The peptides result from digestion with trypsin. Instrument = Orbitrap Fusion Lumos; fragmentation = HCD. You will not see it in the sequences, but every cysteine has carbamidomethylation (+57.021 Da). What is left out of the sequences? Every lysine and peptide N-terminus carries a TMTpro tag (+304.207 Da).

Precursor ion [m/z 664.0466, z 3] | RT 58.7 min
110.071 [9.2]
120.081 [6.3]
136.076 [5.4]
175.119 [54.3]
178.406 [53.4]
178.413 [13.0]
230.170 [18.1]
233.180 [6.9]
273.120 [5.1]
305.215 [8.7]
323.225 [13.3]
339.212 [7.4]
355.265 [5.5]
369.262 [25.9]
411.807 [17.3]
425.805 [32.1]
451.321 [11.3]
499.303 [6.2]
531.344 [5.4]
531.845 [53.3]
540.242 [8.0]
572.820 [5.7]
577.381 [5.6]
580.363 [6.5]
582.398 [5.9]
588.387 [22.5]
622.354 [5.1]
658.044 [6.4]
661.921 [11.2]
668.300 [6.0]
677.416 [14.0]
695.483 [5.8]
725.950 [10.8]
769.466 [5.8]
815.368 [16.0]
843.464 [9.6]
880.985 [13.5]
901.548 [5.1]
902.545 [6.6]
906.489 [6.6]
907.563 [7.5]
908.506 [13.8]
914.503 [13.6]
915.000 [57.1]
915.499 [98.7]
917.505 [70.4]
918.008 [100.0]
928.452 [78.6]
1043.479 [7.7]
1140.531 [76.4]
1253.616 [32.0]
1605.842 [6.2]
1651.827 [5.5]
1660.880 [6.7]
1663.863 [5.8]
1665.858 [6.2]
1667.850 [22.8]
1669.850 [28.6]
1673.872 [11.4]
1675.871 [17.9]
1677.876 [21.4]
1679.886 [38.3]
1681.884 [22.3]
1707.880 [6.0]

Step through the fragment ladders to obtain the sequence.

The precursor at m/z 664.0466 with charge 3+ has a neutral mass of 1989.118 Da.

y ions read from the C-terminal end; the starting point is water plus a proton (19.018):
y1 175.119: +156.101 = R
y 540.242: +365.123 = an open gap
y 668.300: +128.058 = Q
y 815.368: +147.068 = F
y 928.452: +113.084 = L/I
y 1043.479: +115.027 = D
y 1140.531: +97.052 = P
y 1253.616: +113.085 = L/I
Spacing between the final y ion and MH+: 736.51 = K(+304.21) with the terminal +304.21

Reading, N- to C-terminus: KLPDLFQ[365.123]R (unresolved stretches are given as masses). Any L could be I.

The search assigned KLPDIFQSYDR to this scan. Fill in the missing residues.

The gap of 365.123 is SYD, calculated 365.122.
The peptide's calculated mass is 1989.118 Da.

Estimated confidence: 0.99
Fragment ions: 120.081 [immonium F] | 136.076 [immonium Y] | 175.119 [y1] | 273.120 [y2-NH3] | 305.215 [tag ion] | 369.262 [b1++] | 425.805 [b2++] | 531.845 [b4++] | 540.242 [y4] | 588.387 [b5++] | 658.044 [p-H2O+++] | 661.921 [b6++] | 668.300 [y5] | 725.950 [b7++] | 769.466 [b8++] | 815.368 [y6] | 908.506 [b10++] | 928.452 [y7] | 1043.479 [y8] | 1140.531 [y9] | 1253.616 [y10]